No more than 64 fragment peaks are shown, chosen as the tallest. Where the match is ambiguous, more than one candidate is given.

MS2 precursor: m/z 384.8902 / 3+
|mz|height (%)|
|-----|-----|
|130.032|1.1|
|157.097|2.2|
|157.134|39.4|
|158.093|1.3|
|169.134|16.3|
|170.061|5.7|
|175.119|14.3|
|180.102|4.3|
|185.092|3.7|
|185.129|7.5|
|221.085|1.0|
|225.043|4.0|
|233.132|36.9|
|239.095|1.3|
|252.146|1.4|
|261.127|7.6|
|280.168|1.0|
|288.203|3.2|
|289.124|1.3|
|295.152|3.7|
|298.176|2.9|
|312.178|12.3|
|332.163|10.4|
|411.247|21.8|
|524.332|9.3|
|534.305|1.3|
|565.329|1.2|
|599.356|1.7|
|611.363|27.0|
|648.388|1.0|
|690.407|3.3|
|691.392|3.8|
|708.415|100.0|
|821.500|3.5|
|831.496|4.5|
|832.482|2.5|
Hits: {"AIM(ox)LPSIVHR": "secure"}
Elemental formula: C51H89N15O13S | Backbone bonds with an ion: 8 of 9 | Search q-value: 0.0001 | Measured neutral mass: 1151.649 Da
Fragment annotation: [(175.119, "y1"), (312.178, "y2"), (411.247, "y3"), (524.332, "y4"), (611.363, "y5"), (708.415, "y6"), (821.500, "y7"), (185.129, "b2"), (332.163, "b3"), (158.093, "y1-NH3"), (295.152, "y2-NH3"), (690.407, "y6-H2O"), (691.392, "y6-NH3"), (157.134, "a2"), (157.097, "internal-PS-CO"), (185.092, "internal-PS"), (233.132, "internal-IM(ox)-CO"), (261.127, "internal-IM(ox)"), (280.168, "internal-LPS-H2O"), (298.176, "internal-LPS"), (534.305, "internal-PSIVH")]

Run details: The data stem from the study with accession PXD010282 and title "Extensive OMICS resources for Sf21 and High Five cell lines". The study's record names Spodoptera frugiperda and Trichoplusia ni. Experimental condition: strain: High Five; material: cells; extract: tryptic peptides, high pH reversed-phase prefractionated; method: MaxQuant Andromeda peak list, HCD FTMS. Proteolysis: trypsin. Fragment peaks have been charge-reduced to 1+ wherever their charge could be determined.